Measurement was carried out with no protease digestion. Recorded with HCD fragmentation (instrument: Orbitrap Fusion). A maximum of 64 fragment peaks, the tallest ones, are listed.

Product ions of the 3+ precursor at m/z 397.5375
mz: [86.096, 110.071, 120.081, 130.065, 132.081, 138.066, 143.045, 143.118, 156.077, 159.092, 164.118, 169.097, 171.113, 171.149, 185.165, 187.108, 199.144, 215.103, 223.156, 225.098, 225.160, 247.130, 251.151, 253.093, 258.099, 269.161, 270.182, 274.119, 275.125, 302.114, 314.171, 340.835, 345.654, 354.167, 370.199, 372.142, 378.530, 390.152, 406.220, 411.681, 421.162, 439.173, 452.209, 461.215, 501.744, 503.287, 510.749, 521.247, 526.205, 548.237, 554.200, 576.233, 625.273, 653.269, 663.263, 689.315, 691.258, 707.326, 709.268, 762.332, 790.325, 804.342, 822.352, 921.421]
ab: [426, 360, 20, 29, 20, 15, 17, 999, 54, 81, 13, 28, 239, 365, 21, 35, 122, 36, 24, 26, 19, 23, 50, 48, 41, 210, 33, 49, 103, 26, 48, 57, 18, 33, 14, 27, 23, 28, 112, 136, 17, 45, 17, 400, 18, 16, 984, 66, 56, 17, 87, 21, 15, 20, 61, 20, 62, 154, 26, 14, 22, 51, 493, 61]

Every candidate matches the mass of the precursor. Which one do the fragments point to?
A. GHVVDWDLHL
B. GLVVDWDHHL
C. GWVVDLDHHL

The answer is B.

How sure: 99%
Peak annotations: imm. L/I = 86.096, imm. H = 110.071, a2 = 143.118, imm. W = 159.092, b2 = 171.113, int. VV-CO = 171.149, int. VD-CO = 187.108, int. VV = 199.144, int. VD = 215.103, int. DH-CO = 225.098, int. HH-CO = 247.130, y2-H2O = 251.151, int. DH = 253.093, y2 = 269.161, b3 = 270.182, int. DW-CO = 274.119, int. HH = 275.125, int. DW = 302.114, int. VVD = 314.171, y8(3+) = 340.835, y5(2+) = 354.167, y9(3+) = 378.530, int. DHH = 390.152, y3 = 406.220, y6(2+) = 411.681, int. WDH = 439.173, y7-H2O(2+) = 452.209, y7(2+) = 461.215, y8-H2O(2+) = 501.744, y8(2+) = 510.749, y4 = 521.247, int. DWDH = 554.200, int. WDHH = 576.233, y5-H2O = 689.315, y5 = 707.326, y6-H2O = 804.342, y6 = 822.352, y7 = 921.421